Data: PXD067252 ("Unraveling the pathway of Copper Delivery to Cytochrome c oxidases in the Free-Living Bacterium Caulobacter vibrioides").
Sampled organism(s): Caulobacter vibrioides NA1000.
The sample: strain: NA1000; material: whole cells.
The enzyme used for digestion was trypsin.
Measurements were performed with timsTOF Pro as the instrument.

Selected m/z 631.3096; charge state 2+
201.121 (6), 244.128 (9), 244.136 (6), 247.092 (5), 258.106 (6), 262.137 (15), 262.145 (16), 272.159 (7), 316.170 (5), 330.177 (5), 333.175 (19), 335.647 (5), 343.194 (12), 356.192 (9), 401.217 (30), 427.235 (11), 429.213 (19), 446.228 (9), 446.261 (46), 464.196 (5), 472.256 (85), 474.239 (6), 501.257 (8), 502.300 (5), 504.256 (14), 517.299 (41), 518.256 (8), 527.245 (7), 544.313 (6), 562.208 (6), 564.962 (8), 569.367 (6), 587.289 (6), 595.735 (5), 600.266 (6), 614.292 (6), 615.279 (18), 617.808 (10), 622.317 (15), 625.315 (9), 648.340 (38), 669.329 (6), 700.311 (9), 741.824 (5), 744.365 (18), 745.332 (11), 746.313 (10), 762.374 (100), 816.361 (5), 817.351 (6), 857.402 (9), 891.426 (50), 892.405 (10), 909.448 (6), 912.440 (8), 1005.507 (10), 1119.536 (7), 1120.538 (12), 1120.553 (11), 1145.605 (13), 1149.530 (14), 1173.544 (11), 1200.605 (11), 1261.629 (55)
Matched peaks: 262.137 [y2], 333.175 [y3], 446.261 [y4], 517.299 [y5], 648.340 [y6], 762.374 [y7], 909.448 [y8], 1119.536 [y10], 614.292 [b6], 745.332 [b7], 816.361 [b8], 244.128 [y2-H2O], 744.365 [y7-H2O], 891.426 [y8-H2O], 446.228 [y8-H2O²⁺], 1005.507 [y9-NH3], 1173.544 [y11-NH3], 587.289 [y11-NH3²⁺], 912.440 [b9-NH3], 622.317 [precursor-H2O²⁺], 1261.629 [precursor], 316.170 [internal MAL], 429.213 [internal AD(-18.01)IF], 464.196 [internal FNMA]
Potential peptides:
  AAD(-18.01)IFNMALADK: long shot, 30%